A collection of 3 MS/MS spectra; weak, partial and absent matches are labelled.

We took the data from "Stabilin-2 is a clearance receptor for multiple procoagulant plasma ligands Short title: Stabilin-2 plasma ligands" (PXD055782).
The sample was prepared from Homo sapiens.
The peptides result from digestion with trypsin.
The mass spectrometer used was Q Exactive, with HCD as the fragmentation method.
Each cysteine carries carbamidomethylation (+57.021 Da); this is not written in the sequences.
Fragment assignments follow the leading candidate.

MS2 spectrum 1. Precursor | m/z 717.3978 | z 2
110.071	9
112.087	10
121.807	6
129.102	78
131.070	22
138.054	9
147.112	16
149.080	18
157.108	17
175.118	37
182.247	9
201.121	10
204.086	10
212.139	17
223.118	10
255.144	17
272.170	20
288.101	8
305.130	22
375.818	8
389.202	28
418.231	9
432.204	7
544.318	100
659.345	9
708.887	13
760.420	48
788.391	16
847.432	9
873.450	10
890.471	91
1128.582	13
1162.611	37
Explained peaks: 175.118 [y(1)] | 272.170 [y(2)] | 544.318 [y(5)] | 659.345 [y(6)] | 788.391 [y(7)] | 890.471 [b(7)] | 1162.611 [b(10)] | 157.108 [y(1)-H2O] | 255.144 [y(2)-NH3] | 212.139 [b(2)-H2O] | 873.450 [b(7)-NH3] | 708.887 [parent-NH3++] | 112.087 [immonium R-NH3]
Call: KTLFREN[Deamidated]GSKPR
Confidence: 0.90
Mods: deamidation on N7; Matched intensity: 53%

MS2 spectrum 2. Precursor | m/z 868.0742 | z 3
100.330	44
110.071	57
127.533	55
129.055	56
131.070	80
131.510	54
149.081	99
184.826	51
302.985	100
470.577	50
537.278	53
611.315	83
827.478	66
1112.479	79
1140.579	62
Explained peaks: 1112.479 [y(9)] | 827.478 [b(8)] | 110.071 [immonium H]
Call: RVSALNSVHCEHVEDEGESRYK as its M+1 isotope
Confidence: 0.60
Other possibilities: something else, 0.40

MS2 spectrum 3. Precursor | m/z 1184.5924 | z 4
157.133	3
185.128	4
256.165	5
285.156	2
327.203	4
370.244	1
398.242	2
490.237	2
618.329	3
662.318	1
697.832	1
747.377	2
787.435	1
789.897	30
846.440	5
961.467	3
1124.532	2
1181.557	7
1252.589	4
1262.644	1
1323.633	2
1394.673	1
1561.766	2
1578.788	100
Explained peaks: -
Call: unassigned